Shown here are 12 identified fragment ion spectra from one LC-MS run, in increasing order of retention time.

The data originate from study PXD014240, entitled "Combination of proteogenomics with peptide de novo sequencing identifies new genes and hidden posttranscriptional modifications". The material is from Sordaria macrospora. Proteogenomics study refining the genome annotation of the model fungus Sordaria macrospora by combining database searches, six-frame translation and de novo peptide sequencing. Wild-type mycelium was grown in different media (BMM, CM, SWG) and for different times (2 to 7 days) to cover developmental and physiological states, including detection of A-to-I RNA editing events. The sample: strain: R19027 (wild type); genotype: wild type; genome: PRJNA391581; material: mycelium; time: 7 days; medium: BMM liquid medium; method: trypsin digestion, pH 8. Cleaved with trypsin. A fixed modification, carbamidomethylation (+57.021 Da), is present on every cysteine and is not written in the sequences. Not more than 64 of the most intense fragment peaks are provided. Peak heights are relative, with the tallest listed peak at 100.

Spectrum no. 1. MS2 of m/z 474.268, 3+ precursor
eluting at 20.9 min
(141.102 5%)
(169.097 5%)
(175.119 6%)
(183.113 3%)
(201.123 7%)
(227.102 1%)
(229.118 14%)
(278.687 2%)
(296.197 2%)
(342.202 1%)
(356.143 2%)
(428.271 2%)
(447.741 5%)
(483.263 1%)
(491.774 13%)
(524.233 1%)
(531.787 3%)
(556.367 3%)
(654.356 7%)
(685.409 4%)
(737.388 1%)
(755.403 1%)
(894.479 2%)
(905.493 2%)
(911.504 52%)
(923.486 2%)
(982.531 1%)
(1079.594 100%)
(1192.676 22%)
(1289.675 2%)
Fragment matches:
y1+ 175.119
y3+ 428.271
y4+ 556.367
y4++ 278.687
y5+ 685.409
y7+ 911.504
y8++ 491.774
y9+ 1079.594
y10+ 1192.676
y11++ 654.356
b2+ 229.118
b3+ 342.202
y7-NH3+ 894.479
y7-NH3++ 447.741
y8-NH3++ 483.263
y9-NH3++ 531.787
a2+ 201.123
int PA-CO 141.102
int PA 169.097
int PE 227.102
int PEE 356.143
int PAPEE 524.233
int PEEKPR 737.388
Proposed sequence: LDLPAPEEKPRR (confidence 0.99)

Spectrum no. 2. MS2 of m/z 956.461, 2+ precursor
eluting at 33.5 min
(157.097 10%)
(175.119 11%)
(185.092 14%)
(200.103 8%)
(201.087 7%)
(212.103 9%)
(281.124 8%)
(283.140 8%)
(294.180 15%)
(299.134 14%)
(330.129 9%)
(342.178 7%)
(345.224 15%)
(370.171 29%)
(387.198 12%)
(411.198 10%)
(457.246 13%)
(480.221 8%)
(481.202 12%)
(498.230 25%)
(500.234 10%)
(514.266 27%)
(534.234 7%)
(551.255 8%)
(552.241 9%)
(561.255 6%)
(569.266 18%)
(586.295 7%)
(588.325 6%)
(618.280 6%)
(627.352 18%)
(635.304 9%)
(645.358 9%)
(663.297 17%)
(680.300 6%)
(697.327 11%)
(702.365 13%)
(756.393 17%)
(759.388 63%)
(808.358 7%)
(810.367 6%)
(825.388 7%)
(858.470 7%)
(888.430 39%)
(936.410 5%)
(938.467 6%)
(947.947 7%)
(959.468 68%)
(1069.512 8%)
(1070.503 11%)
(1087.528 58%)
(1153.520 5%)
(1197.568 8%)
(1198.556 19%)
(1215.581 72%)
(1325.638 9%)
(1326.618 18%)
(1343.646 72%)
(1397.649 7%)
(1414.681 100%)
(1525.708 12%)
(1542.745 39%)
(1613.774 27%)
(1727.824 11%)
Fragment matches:
y1+ 175.119
y3+ 345.224
y5+ 588.325
y7+ 702.365
y8+ 759.388
y9+ 888.430
y10+ 959.468
y11+ 1087.528
y12+ 1215.581
y13+ 1343.646
y14+ 1414.681
y15+ 1542.745
y16+ 1613.774
y17+ 1727.824
b2+ 185.092
b3+ 299.134
b4+ 370.171
b5+ 498.230
b6+ 569.266
b7+ 697.327
b8+ 825.388
b11+ 1153.520
y11-H2O+ 1069.512
y11-NH3+ 1070.503
y12-H2O+ 1197.568
y12-NH3+ 1198.556
y13-H2O+ 1325.638
y13-NH3+ 1326.618
y14-NH3+ 1397.649
y15-NH3+ 1525.708
b3-H2O+ 281.124
b5-H2O+ 480.221
b5-NH3+ 481.202
b6-H2O+ 551.255
b6-NH3+ 552.241
b7-NH3+ 680.300
b8-NH3+ 808.358
b9-NH3+ 936.410
a2+ 157.097
a4+ 342.178
prec-NH3++ 947.947
int AQ 200.103
int AE 201.087
int PN 212.103
int PNA 283.140
int PNAQ 411.198
Proposed sequence: SPNAQAQQQAEGGGGWGLR (confidence 0.99)

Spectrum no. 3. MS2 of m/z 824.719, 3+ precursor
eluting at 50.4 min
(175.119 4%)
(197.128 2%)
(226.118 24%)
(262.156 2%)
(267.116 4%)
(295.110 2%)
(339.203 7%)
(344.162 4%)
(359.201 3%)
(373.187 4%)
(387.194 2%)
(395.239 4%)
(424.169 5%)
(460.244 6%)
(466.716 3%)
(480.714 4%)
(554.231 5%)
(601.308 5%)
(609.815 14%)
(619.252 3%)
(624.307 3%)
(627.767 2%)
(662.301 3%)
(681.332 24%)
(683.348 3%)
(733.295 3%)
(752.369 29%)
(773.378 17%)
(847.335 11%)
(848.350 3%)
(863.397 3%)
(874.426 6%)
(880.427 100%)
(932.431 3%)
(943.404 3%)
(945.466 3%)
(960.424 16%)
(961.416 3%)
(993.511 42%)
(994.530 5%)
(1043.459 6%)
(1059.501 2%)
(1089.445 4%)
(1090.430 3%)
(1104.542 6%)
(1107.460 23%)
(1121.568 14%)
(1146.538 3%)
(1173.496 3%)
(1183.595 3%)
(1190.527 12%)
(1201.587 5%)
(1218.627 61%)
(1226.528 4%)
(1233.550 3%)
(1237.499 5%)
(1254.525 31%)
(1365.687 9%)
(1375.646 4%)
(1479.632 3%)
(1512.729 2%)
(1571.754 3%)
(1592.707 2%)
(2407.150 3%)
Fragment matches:
y1+ 175.119
y5+ 624.307
y6+ 681.332
y7+ 752.369
y9+ 880.427
y10+ 993.511
y11+ 1121.568
y12+ 1218.627
y12++ 609.815
y13+ 1365.687
y13++ 683.348
y14+ 1512.729
b6+ 619.252
b7+ 733.295
b8+ 847.335
b8++ 424.169
b9+ 960.424
b9++ 480.714
b10+ 1107.460
b10++ 554.231
b11+ 1254.525
b11++ 627.767
b13+ 1479.632
b14+ 1592.707
y9-NH3+ 863.397
y11-NH3+ 1104.542
y12-NH3+ 1201.587
y12-NH3++ 601.308
b9-NH3+ 943.404
b10-CH4SO+ 1043.459
b10-H2O+ 1089.445
b10-NH3+ 1090.430
b11-CH4SO+ 1190.527
b11-NH3+ 1237.499
a9+ 932.431
a11+ 1226.528
int PQ 226.118
int M(ox)F-CO 267.116
int M(ox)F 295.110
int PQL 339.203
int FPQ 373.187
Proposed sequence: KADGSCNNIM(ox)FPQLGAAGNTYAR (confidence 0.99)
Probable second peptide in the scan: VSATLSPVM(ox)PVAASSNATPSETPSR [z=3] - y3+ 359.201, y7+ 773.378, y8+ 874.426, y9+ 945.466, y10+ 1059.501, y11+ 1146.538, y14+ 1375.646

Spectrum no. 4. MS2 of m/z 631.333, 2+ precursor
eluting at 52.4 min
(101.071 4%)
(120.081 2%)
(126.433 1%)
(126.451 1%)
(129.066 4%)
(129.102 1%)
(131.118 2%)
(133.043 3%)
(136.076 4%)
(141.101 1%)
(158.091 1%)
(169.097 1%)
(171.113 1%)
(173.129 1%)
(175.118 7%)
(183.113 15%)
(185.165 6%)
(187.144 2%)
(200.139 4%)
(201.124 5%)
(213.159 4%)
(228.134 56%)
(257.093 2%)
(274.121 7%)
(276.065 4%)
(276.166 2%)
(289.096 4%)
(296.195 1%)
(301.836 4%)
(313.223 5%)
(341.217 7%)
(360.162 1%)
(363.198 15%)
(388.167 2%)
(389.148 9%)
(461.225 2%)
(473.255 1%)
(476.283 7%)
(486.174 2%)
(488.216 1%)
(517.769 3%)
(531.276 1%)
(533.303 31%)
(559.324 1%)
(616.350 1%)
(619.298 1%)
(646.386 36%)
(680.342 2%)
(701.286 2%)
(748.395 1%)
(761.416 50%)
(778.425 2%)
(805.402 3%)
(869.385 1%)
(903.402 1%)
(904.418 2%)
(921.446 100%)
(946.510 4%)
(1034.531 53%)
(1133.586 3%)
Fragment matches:
y1+ 175.118
y2+ 276.166
y3+ 363.198
y4+ 476.283
y5+ 533.303
y6+ 646.386
y7+ 761.416
y8+ 921.446
y8++ 461.225
y9+ 1034.531
y9++ 517.769
y10+ 1133.586
b2+ 129.066
b3+ 228.134
b4+ 341.217
y1-NH3+ 158.091
y8-NH3+ 904.418
a2+ 101.071
a3+ 200.139
a4+ 313.223
int AV 171.113
int LS-CO 173.129
int LS-H2O 183.113
int VL-CO 185.165
int LS 201.124
int VL 213.159
int LC 274.121
int CD 276.065
int LCD 389.148
int VLCD 488.216
imm. C(cam) 133.043
Proposed sequence: GAVLCDLGLSTR (confidence 0.99)

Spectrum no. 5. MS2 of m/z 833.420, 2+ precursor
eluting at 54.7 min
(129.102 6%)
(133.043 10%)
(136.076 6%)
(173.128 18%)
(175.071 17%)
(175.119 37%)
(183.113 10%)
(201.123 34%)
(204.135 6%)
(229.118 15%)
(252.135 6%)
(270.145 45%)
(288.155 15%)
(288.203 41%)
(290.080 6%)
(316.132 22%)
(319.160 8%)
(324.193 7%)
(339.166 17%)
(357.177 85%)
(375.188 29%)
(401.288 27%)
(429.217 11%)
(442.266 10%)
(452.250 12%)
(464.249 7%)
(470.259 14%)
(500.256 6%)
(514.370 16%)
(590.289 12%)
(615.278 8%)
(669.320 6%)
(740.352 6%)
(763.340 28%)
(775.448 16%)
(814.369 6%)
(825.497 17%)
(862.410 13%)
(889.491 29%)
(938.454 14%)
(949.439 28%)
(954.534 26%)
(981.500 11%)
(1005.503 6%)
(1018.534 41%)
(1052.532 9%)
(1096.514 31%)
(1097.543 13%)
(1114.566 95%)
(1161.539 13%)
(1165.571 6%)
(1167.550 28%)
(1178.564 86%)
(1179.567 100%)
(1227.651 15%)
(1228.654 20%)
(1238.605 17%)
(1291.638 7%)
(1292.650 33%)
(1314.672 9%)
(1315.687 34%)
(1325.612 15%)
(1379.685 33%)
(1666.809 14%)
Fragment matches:
y1+ 175.119
y2+ 288.203
y3+ 401.288
y4+ 514.370
y6+ 775.448
y7+ 889.491
y8+ 1018.534
y9+ 1178.564
y10+ 1291.638
b2+ 175.071
b3+ 288.155
b4+ 375.188
y7-CH4SO+ 825.497
y8-CH4SO+ 954.534
y9-CH4SO+ 1114.566
y9-NH3+ 1161.539
y10-CH4SO+ 1227.651
b3-H2O+ 270.145
b4-H2O+ 357.177
b5-H2O+ 470.259
imm. C(cam) 133.043
y9+ iso1 1179.567
y10-CH4SO+ iso1 1228.654
Proposed sequence: SSLSICENNM(ox)IILR (confidence 0.99)

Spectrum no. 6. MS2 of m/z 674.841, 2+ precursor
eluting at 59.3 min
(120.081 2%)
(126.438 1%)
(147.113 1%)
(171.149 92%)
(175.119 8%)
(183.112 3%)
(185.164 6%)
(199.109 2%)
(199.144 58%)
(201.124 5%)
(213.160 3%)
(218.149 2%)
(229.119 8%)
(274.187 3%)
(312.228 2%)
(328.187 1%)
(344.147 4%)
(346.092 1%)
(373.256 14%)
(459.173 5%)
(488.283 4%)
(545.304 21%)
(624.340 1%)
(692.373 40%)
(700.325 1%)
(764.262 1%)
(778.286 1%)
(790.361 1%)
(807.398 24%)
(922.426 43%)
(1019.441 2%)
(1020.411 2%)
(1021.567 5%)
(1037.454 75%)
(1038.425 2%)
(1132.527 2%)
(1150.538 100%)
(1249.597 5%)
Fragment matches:
y1+ 175.119
y2+ 274.187
y3+ 373.256
y4+ 488.283
y5+ 545.304
y6+ 692.373
y7+ 807.398
y8+ 922.426
y9+ 1037.454
y10+ 1150.538
y11+ 1249.597
b2+ 199.144
b3+ 312.228
y9-H2O+ 1019.441
y10-H2O+ 1132.527
a2+ 171.149
int VL-CO 185.164
int LD-CO 201.124
int VL 213.160
int LD 229.119
int VLD 328.187
int LDD 344.147
int LDDD 459.173
imm. F 120.081
Proposed sequence: VVLDDDFGDVVR (confidence 0.99)

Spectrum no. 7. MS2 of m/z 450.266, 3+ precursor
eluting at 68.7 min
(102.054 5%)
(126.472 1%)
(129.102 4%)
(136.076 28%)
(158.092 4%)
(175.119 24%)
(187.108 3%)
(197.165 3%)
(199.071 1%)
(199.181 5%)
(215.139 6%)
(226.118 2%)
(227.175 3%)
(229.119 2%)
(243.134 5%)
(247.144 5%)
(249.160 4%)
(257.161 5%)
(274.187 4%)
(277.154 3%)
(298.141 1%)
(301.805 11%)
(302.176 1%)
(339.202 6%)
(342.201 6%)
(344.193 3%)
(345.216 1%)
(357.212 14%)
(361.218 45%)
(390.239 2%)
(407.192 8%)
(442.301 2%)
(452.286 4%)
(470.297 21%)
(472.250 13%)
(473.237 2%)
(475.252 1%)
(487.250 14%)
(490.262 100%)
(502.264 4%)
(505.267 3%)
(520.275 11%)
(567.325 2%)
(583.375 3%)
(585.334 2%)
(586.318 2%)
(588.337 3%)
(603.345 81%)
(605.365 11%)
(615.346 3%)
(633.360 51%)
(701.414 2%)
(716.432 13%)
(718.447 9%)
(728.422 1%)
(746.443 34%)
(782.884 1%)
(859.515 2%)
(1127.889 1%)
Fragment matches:
y1+ 175.119
y2+ 274.187
y3+ 361.218
y4+ 490.262
y5+ 603.345
y5++ 302.176
y6+ 716.432
b3+ 357.212
b4+ 470.297
b5+ 633.360
b6+ 746.443
y1-NH3+ 158.092
y2-NH3+ 257.161
y3-NH3+ 344.193
y4-H2O+ 472.250
y4-NH3+ 473.237
y5-H2O+ 585.334
y5-NH3+ 586.318
b2-H2O+ 226.118
b3-H2O+ 339.202
b4-H2O+ 452.286
b5-H2O+ 615.346
a4+ 442.301
a5+ 605.365
a6+ 718.447
int SV 187.108
int IL-CO 199.181
int LE-CO 215.139
int IL 227.175
int DI 229.119
int LE 243.134
int LY-CO 249.160
int LY 277.154
int DIL 342.201
int ILY 390.239
int DILY 505.267
imm. E 102.054
imm. Y 136.076
Proposed sequence: KDILYLLESVR (confidence 0.99)

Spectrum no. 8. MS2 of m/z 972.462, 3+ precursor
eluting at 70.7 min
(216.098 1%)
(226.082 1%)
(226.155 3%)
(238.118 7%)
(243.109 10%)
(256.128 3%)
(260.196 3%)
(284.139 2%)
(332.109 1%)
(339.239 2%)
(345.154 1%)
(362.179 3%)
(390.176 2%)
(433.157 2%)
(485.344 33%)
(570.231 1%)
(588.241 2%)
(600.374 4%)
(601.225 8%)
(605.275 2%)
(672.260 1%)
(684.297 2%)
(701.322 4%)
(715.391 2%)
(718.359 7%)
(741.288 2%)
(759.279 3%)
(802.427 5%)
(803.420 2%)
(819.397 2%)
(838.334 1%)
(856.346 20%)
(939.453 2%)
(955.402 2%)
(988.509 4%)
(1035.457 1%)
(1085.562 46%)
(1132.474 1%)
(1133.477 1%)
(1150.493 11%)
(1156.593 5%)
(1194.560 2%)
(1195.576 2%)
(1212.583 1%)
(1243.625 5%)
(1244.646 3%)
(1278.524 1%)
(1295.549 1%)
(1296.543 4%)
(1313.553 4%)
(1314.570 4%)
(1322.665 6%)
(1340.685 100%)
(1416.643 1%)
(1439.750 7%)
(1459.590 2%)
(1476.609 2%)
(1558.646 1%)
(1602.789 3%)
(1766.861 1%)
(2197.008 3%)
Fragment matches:
y2+ 260.196
y4+ 485.344
y5+ 600.374
y6+ 715.391
y7+ 802.427
y8+ 988.509
y9+ 1085.562
y10+ 1156.593
y11+ 1243.625
y12+ 1340.685
y13+ 1439.750
y14+ 1602.789
b3+ 243.109
b4+ 390.176
b6+ 605.275
b7+ 718.359
b8+ 819.397
b10+ 1035.457
b11+ 1150.493
b12+ 1313.553
b13+ 1476.609
y12-H2O+ 1322.665
b3-NH3+ 226.082
b6-NH3+ 588.241
b7-NH3+ 701.322
b11-H2O+ 1132.474
b11-NH3+ 1133.477
b12-H2O+ 1295.549
b12-NH3+ 1296.543
b13-NH3+ 1459.590
b14-NH3+ 1558.646
a4+ 362.179
int TN 216.098
int PK 226.155
int PSA-H2O 238.118
int PSA 256.128
int PW 284.139
int SED 332.109
int PKL 339.239
int TSED 433.157
int PWSDD 601.225
Proposed sequence: NAGFTNITSEDYYVPSAPWSDDPKLK (confidence 0.99)

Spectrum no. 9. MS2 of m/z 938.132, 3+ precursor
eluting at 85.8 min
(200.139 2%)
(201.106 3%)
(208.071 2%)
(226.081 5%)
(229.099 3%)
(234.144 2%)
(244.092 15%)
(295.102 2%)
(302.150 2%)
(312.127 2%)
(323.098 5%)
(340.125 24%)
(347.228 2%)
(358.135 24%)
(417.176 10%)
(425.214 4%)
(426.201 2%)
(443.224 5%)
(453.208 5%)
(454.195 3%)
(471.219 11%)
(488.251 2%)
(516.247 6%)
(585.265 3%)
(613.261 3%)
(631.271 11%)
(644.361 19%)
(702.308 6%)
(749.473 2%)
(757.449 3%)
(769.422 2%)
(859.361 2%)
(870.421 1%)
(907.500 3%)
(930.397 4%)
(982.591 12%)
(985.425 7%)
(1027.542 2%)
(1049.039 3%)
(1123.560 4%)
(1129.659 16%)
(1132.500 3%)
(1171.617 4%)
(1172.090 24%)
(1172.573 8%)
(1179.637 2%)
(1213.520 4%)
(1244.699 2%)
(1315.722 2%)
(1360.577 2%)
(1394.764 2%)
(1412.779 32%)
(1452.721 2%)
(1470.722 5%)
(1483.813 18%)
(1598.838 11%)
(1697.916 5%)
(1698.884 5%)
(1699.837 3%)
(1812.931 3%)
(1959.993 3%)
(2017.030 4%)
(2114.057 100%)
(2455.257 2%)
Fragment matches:
y2+ 234.144
y3+ 347.228
y6+ 644.361
y7+ 757.449
y9+ 982.591
y10+ 1129.659
y12+ 1315.722
y13+ 1412.779
y14+ 1483.813
y15+ 1598.838
y16+ 1697.916
y17+ 1812.931
y18+ 1959.993
y19+ 2017.030
y23+ 2455.257
b2+ 244.092
b3+ 358.135
b4+ 471.219
y13-H2O+ 1394.764
y20-NH3++ 1049.039
b2-H2O+ 226.081
b3-H2O+ 340.125
b4-H2O+ 453.208
b4-NH3+ 454.195
a4+ 443.224
int PM-CO 201.106
int PM 229.099
int PGF 302.150
int PGFD 417.176
int DFPK 488.251
int PGFDV 516.247
int PGFDVD 631.271
Proposed sequence: ENNLPMPGFDVDAPADFPKLPAEISK (confidence 0.99)

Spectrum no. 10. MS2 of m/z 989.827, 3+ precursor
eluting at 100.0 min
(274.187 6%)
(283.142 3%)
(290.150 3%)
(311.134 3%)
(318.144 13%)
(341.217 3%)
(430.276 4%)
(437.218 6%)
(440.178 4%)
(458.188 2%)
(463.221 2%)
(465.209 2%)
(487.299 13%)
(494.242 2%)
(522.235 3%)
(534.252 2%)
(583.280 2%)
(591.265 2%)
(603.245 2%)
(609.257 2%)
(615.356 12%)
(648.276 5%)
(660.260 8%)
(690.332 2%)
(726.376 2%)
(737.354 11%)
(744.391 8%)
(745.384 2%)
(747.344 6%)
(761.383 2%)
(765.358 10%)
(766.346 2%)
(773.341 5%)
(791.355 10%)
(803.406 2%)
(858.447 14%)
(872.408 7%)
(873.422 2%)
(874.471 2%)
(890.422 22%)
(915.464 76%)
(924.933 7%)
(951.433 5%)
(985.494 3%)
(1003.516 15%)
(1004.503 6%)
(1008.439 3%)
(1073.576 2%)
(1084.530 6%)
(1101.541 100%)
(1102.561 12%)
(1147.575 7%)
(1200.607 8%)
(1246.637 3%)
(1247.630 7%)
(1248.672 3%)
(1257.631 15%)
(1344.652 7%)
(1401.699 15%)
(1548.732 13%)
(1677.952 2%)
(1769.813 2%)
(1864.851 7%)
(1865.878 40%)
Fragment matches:
y2+ 274.187
y4+ 430.276
y5+ 487.299
y6+ 615.356
y7+ 744.391
y8+ 858.447
y9+ 915.464
y10+ 1101.541
y11+ 1200.607
y12+ 1257.631
y13+ 1344.652
y14+ 1401.699
y18+ 1865.878
b5+ 458.188
b8+ 791.355
b9+ 890.422
b10+ 1003.516
y18-NH3++ 924.933
y24-H2O++ 1246.637
b4-H2O+ 311.134
b5-H2O+ 440.178
b6-H2O+ 603.245
b7-H2O+ 660.260
b8-H2O+ 773.341
b9-H2O+ 872.408
b10-H2O+ 985.494
int PGY 318.144
int EYGL 463.221
int PGYF 465.209
int PGYFG 522.235
Proposed sequence: EAGAEYGLVLVPGYFGSGVWGNEQGGVVR (confidence 0.99)

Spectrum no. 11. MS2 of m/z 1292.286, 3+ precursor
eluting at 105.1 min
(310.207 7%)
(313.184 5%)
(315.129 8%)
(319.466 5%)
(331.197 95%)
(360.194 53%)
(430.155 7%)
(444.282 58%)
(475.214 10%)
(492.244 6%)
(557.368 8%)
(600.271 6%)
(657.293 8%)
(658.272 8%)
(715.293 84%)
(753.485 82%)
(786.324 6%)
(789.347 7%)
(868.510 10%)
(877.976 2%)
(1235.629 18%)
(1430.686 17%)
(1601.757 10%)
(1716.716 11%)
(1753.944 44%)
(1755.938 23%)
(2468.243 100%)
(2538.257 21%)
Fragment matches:
y3+ 331.197
y4+ 444.282
y5+ 557.368
y7+ 753.485
y8+ 868.510
y16+ 1753.944
y22+ 2468.243
b3+ 360.194
b4+ 475.214
b7+ 789.347
y3-H2O+ 313.184
b6-NH3+ 657.293
int DQA 315.129
int DQAD 430.155
int PPEFED 715.293
Proposed sequence: M(ox)IVDQADLDFGDAPPEFEDPIMGDLMKDPVILPSK (confidence 0.90)

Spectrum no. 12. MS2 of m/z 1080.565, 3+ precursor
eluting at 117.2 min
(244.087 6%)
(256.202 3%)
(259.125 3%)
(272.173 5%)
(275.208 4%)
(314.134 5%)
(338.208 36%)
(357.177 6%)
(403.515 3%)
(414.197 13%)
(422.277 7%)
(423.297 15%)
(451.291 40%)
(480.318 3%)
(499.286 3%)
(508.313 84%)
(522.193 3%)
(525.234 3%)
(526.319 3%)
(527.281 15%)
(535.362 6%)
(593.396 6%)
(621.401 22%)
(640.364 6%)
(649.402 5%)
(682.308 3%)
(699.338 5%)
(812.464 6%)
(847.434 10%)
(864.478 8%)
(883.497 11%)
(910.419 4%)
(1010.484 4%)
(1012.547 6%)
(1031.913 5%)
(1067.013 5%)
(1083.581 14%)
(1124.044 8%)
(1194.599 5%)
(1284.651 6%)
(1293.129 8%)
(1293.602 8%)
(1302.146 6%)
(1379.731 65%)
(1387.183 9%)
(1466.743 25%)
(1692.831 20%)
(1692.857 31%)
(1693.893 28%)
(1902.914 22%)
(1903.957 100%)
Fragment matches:
y2+ 275.208
y3+ 422.277
y4+ 535.362
y5+ 649.402
y6+ 812.464
y7+ 883.497
y8+ 1012.547
y9+ 1083.581
y12+ 1379.731
y15+ 1692.857
y17+ 1903.957
y19++ 1067.013
y23-NH3++ 1293.129
b3-NH3+ 338.208
b4-NH3+ 451.291
b5-NH3+ 508.313
b6-NH3+ 621.401
b8-NH3+ 864.478
int PES 314.134
int IQD 357.177
int GIQD 414.197
Proposed sequence: QILLGIQDLLNDPNPESPAQAEAYNLFKK (confidence 0.90)